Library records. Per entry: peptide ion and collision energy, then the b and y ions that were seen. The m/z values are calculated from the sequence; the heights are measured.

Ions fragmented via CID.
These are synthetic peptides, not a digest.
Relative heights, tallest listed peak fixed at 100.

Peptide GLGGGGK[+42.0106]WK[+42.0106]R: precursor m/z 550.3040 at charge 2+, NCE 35
171.113,1 = b2
175.119,7 = y1
228.134,2 = b3
285.156,3 = b4
342.177,3 = b5
345.224,13 = y2
379.719,2 = y5^2+
399.199,5 = b6
408.230,4 = y6^2+
436.741,14 = y7^2+
463.248,1 = b9^2+
465.251,100 = y8^2+
521.793,5 = y9^2+
531.304,27 = y3
569.304,5 = b7
701.409,6 = y4
755.383,7 = b8
758.431,11 = y5
815.452,12 = y6
872.474,7 = y7
925.489,13 = b9
929.495,18 = y8

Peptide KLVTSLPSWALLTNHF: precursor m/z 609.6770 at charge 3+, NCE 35
303.145,4 = y2
316.164,2 = y5^2+
341.255,1 = b3
372.706,7 = y6^2+
408.224,4 = y7^2+
417.188,35 = y3
442.302,6 = b4
501.264,10 = y8^2+
506.795,10 = b9^2+
518.236,100 = y4
529.334,6 = b5
542.313,41 = b10^2+
593.306,5 = y10^2+
598.856,47 = b11^2+
631.320,64 = y5
642.419,35 = b6
649.848,2 = y11^2+
655.398,65 = b12^2+
705.921,33 = b13^2+
743.888,2 = y13^2+
744.404,35 = y6
762.943,2 = b14^2+
815.441,11 = y7
826.503,6 = b8
831.472,97 = b15^2+
1012.583,5 = b9
1083.620,14 = b10
1196.704,4 = b11

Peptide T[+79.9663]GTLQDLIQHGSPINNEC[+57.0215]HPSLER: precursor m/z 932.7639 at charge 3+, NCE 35
301.169,1 = y5^2+
304.162,4 = y2
340.090,4 = b3
369.698,6 = y6^2+
417.246,5 = y3
449.714,8 = y7^2+
453.174,5 = b4
504.278,7 = y4
514.235,4 = y8^2+
571.256,14 = y9^2+
581.233,14 = b5
594.276,12 = b10^2+
601.330,95 = y5
622.787,4 = b11^2+
628.278,25 = y10^2+
666.303,16 = b12^2+
684.820,6 = y11^2+
696.260,13 = b6
714.830,6 = b13^2+
733.346,73 = y12^2+
738.389,29 = y6
771.372,9 = b14^2+
776.862,28 = y13^2+
805.373,68 = y14^2+
809.344,7 = b7
828.393,9 = b15^2+
873.902,100 = y15^2+
885.415,22 = b16^2+
898.420,40 = y7
922.428,2 = b8
937.932,4 = y16^2+
949.936,10 = b17^2+
994.474,44 = y17^2+
1027.463,13 = y8
1029.951,10 = b18^2+
1051.016,54 = y18^2+
1098.481,20 = b19^2+
1108.529,72 = y19^2+
1141.505,16 = y9
1147.007,9 = b20^2+
1172.559,48 = y20^2+
1187.546,5 = b10
1190.523,4 = b21^2+
1229.101,24 = y21^2+
1244.567,4 = b11
1247.065,6 = b22^2+
1255.548,22 = y10
1279.624,3 = y22^2+
1308.135,3 = y23^2+
1311.586,12 = b23^2+
1331.599,13 = b12
1368.632,4 = y11
1465.685,11 = y12
1541.736,7 = b14
1552.717,4 = y13
1609.739,2 = y14
1655.779,1 = b15
1769.822,1 = b16

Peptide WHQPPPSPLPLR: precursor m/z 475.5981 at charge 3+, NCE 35
298.200,50 = y5^2+
324.146,50 = b2
385.256,29 = y3
415.701,71 = b7^2+
452.204,14 = b3
464.227,100 = b8^2+
498.340,14 = y4
520.769,21 = b9^2+
549.257,7 = b4
595.393,50 = y5
682.425,7 = y6
830.394,21 = b7

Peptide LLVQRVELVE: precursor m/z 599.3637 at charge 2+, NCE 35
227.175,4 = b2
247.129,9 = y2
326.244,3 = b3
355.240,1 = b6^2+
360.213,4 = y3
372.716,1 = y6^2+
419.761,4 = b7^2+
454.302,3 = b4
476.303,39 = b8^2+
486.280,9 = y8^2+
489.255,5 = y4
525.837,100 = b9^2+
542.822,6 = y9^2+
588.324,4 = y5
610.404,4 = b5
709.472,8 = b6
744.425,4 = y6
838.515,20 = b7
872.484,5 = y7
951.599,35 = b8
971.552,9 = y8
1050.667,17 = b9

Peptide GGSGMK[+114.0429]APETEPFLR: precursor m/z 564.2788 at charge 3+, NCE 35
175.119,4 = y1
202.082,1 = b3
259.104,2 = b4
266.666,18 = y4^2+
288.203,3 = y2
331.187,1 = y5^2+
352.163,2 = b7^2+
381.711,8 = y6^2+
390.144,9 = b5
400.690,3 = b8^2+
435.271,7 = y3
446.232,2 = y7^2+
465.211,10 = b9^2+
494.759,95 = y8^2+
515.735,9 = b10^2+
530.277,55 = y9^2+
532.324,100 = y4
580.256,25 = b11^2+
628.782,3 = b12^2+
632.282,19 = b6
651.346,43 = y10^2+
661.367,13 = y5
702.317,6 = b13^2+
703.319,42 = b7
716.866,16 = y11^2+
745.377,17 = y12^2+
758.859,8 = b14^2+
762.414,21 = y6
788.893,15 = y13^2+
817.404,2 = y14^2+
891.457,2 = y7
929.415,4 = b9
988.510,5 = y8
1030.462,2 = b10
1159.505,4 = b11

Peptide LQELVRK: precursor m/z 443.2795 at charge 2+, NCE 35
147.113,3 = y1
242.150,28 = b2
258.187,3 = y4^2+
303.214,7 = y2
322.708,2 = y5^2+
370.227,4 = b6^2+
371.193,12 = b3
386.737,17 = y6^2+
402.282,12 = y3
484.277,3 = b4
515.366,21 = y4
583.345,8 = b5
644.409,100 = y5
739.446,9 = b6
772.468,4 = y6

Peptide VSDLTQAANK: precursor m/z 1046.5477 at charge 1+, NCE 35
302.135,2 = b3
332.193,4 = y3
403.230,37 = y4
415.219,4 = b4
516.266,5 = b5
531.289,24 = y5
632.336,38 = y6
644.325,16 = b6
715.362,37 = b7
745.420,100 = y7
786.399,42 = b8
860.447,27 = y8
900.442,25 = b9
947.479,11 = y9